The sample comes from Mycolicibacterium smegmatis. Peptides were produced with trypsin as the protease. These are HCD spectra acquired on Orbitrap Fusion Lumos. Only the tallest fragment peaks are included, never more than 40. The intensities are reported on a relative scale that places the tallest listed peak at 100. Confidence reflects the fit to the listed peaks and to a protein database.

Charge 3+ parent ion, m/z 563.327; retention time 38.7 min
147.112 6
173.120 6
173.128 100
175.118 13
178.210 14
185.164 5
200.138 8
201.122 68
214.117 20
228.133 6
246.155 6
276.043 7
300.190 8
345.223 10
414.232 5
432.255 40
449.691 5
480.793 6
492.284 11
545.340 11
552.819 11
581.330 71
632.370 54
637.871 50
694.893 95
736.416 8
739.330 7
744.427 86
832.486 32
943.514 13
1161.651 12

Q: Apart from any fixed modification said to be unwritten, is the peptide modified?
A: No, nothing to report.

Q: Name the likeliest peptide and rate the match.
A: SLVNLGGSKSISISVAR
Confidence: 99%

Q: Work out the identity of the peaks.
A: 173.128 = a2 | 175.118 = y1 | 200.138 = int. NL-CO | 201.122 = b2 | 214.117 = int. VN | 228.133 = int. NL | 246.155 = y2 | 300.190 = b3 | 345.223 = y3 | 414.232 = b4 | 432.255 = y4 | 480.793 = y9²⁺ | 545.340 = y5 | 552.819 = y11²⁺ | 581.330 = y12²⁺ | 632.370 = y6 | 637.871 = y13²⁺ | 694.893 = y14²⁺ | 744.427 = y15²⁺ | 832.486 = y8 | 943.514 = b10 | 1161.651 = y12

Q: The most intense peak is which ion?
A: m/z 173.128 is due to a2, that is, the first 2 residues (SL), charge 1+, minus CO.

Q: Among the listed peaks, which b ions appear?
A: b2, b3, b4 and b10.

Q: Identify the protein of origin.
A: Keratin, type II cytoskeletal 1 (KRT1, P04264, Homo sapiens), residues 66 to 82.